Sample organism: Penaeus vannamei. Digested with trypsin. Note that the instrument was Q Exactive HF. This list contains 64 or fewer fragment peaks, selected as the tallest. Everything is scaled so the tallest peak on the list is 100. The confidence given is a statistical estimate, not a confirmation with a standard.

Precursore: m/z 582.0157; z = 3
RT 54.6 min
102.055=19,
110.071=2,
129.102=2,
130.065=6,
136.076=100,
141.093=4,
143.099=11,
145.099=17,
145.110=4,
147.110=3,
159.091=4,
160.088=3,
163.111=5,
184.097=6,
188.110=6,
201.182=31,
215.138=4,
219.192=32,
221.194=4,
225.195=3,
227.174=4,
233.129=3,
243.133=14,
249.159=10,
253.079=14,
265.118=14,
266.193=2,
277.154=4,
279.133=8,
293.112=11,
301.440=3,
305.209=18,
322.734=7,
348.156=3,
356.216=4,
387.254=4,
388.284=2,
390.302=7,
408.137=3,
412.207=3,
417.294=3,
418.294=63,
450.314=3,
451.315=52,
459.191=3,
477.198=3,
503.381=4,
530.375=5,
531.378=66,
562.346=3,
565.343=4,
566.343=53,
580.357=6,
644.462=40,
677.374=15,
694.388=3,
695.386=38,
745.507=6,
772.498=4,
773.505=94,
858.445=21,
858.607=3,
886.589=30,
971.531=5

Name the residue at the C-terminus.
K = lysine.

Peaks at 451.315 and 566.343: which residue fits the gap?
Observed difference: 115.028. Matching residue: aspartate (D). Residue mass: 115.027.

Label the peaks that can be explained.
451.315 -> y1, 566.343 -> y2, 695.386 -> y3, 858.445 -> y4, 971.531 -> y5, 418.294 -> b1, 531.378 -> b2, 644.462 -> b3, 773.505 -> b4, 886.589 -> b5, 677.374 -> y3-H2O, 390.302 -> a1, 503.381 -> a2, 745.507 -> a4, 215.138 -> LE-CO internal, 227.174 -> IL internal, 243.133 -> LE internal, 249.159 -> LY-CO internal, 265.118 -> YE-CO internal, 277.154 -> LY internal, 293.112 -> YE internal, 356.216 -> ILE internal, 408.137 -> YED internal, 102.055 -> imm. E, 136.076 -> imm. Y, 305.209 -> tag ion

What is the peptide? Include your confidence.
[iTRAQ8plex]-IILELYEDK[iTRAQ8plex] (99%)

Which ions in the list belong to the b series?
b1, b2, b3, b4 and b5.